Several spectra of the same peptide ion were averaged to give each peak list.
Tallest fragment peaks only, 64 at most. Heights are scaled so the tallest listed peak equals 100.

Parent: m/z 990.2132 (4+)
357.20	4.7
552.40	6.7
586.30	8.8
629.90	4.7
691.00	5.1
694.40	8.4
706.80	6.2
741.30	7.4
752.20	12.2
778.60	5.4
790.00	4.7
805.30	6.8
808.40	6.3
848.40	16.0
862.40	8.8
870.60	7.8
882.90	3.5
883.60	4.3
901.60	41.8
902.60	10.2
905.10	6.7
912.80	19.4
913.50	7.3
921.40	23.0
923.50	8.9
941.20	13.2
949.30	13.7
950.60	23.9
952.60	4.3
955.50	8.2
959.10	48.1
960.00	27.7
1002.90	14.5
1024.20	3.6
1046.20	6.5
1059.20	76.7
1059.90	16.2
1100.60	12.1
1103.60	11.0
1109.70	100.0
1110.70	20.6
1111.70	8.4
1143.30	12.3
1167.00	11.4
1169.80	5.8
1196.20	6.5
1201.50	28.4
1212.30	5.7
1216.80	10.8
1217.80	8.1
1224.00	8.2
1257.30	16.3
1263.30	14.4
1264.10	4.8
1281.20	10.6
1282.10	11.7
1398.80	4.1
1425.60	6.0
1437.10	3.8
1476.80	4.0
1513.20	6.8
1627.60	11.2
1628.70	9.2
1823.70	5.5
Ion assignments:
741.30 → y6
949.30 → y8
1103.60 → y10
552.40 → y10²⁺
1216.80 → y11
808.40 → y15²⁺
901.60 → y16²⁺
959.10 → y17²⁺
1002.90 → y18²⁺
1059.20 → y19²⁺
1109.70 → y20²⁺
1281.20 → y23²⁺
1143.30 → y31³⁺
1201.50 → y33³⁺
1263.30 → y35³⁺
357.20 → b4
941.20 → b9
1212.30 → b12
1627.60 → b16
921.40 → b18²⁺
1100.60 → y20-H2O²⁺
1823.70 → b18-H2O
912.80 → b18-H2O²⁺ or b18-NH3²⁺
1224.00 → y22²⁺ or b35³⁺
1217.80 → y11 isotope
1628.70 → b16 isotope
Proposed sequence: GLGESSC(cam)SYGLTNADDITLSDWNATILGPAHSVHENR, probability 99%
Monoisotopic mass: 3956.8235 Da; Share of listed intensity explained: 61%; Backbone bonds with an ion: 17 of 36; Source protein: Ubiquitin-conjugating enzyme spm2 (spm2, O74983)

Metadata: The sample is from Schizosaccharomyces pombe. Method used for fragmentation: CID. MS2 resolution: low (0.5 m/z tolerance).